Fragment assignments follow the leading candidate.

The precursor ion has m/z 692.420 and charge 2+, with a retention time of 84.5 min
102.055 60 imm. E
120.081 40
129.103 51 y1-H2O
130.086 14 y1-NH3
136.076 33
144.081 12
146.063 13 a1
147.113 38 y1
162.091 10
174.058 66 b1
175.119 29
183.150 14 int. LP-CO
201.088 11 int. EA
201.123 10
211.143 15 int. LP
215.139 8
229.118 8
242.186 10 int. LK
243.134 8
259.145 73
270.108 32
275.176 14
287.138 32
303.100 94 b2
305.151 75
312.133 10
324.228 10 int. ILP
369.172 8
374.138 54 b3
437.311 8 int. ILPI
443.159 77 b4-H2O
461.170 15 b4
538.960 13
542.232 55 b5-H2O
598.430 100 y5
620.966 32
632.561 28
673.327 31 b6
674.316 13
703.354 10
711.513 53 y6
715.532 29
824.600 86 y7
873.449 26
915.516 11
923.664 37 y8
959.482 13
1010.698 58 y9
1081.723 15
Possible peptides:
1. [Acetyl]-MEASVILPILKK	0.99
Mods: acetylation on the N-terminus; Theoretical neutral mass: 1382.8207 Da; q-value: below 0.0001; Precursor neutral mass: 1382.825 Da

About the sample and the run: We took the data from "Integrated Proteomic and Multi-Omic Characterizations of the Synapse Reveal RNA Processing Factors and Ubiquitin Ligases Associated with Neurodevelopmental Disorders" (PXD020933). Species in the dataset: Homo sapiens and Mus musculus. Sample details: strain: hiPSC-derived induced neurons; material: induced neurons; time: 3 weeks; extract: postsynaptic density fraction. Cleaved with trypsin. Which instrument and fragmentation? Q Exactive and HCD.